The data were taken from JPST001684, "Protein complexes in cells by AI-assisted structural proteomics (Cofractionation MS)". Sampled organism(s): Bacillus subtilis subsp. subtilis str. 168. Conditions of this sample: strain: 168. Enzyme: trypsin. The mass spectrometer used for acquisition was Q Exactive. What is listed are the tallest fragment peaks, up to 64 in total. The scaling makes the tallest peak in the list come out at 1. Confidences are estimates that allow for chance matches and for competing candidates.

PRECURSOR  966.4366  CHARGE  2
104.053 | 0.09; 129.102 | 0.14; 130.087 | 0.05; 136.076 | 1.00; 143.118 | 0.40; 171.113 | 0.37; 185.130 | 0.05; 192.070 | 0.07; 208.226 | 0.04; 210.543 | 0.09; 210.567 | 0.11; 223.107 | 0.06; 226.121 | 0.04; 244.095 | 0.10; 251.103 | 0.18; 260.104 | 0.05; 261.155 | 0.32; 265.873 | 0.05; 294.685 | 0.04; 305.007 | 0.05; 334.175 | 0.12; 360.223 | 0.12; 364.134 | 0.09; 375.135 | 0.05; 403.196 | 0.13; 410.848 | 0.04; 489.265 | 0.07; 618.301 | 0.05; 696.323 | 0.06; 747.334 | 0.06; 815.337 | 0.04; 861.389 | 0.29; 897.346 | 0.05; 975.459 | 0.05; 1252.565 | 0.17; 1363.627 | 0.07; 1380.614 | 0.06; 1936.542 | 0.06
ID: AVYSMQDYINEEEVNK (0.99)
PTMs: none | Calculated mass: 1930.8619 Da | Precursor mass error: -1.7 ppm | Bond coverage: 9 of 15 | Protein match: SPbeta prophage-derived uncharacterized protein YopR (yopR, O34558) | Species: Bacillus subtilis | Precursor neutral mass: 1930.859 Da | Order not shown by the fragments: A1-V2, S4-M5, D7-I9, N10-E11, N15-K16
Peak labels: 104.053 = immonium M; 129.102 = y1-18; 130.087 = y1-17; 136.076 = immonium Y; 143.118 = a2; 171.113 = b2; 223.107 = int. YS-28; 251.103 = int. YS; 260.104 = int. MQ; 261.155 = y2; 334.175 = b3; 360.223 = y3; 375.135 = int. MQD; 403.196 = b4-18; 489.265 = y4; 618.301 = y5; 747.334 = y12-18^2; 861.389 = y7; 1252.565 = y10; 1380.614 = y11